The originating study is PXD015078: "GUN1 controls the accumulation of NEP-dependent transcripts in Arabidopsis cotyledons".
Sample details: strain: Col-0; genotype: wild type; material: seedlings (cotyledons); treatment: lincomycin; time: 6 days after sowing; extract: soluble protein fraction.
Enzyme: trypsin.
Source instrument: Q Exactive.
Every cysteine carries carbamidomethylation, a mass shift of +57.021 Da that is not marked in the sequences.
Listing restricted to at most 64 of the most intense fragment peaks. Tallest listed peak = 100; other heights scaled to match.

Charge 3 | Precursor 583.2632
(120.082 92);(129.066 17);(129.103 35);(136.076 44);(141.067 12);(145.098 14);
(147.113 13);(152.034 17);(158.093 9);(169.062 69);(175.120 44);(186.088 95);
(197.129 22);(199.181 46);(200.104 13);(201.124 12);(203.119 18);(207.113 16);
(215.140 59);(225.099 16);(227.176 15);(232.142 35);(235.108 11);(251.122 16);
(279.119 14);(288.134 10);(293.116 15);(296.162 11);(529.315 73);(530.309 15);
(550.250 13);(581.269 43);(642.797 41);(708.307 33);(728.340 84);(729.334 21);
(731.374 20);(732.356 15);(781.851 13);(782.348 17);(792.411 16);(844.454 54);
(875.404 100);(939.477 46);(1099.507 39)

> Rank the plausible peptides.
GQFMGQSHFFGYEGR (firm)

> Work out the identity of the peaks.
| m/z | ion |
|---|---|
| 120.082 | F immonium |
| 136.076 | Y immonium |
| 158.093 | a2 |
| 169.062 | b2-NH3 |
| 175.120 | y1 |
| 186.088 | b2 |
| 225.099 | int(SH) |
| 232.142 | y2 |
| 251.122 | int(FM-CO) |
| 279.119 | int(FM) |
| 293.116 | int(YE) |
| 550.250 | y9++ |
| 581.269 | y5 |
| 642.797 | y11++ |
| 708.307 | y12++ |
| 728.340 | y6 |
| 781.851 | y13++ |
| 782.348 | y13++ M+1 |
| 875.404 | y7 |
| 1099.507 | y9 |

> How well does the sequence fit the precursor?
The theoretical value, m/z 583.2597, yields a relative error of +6.0 ppm.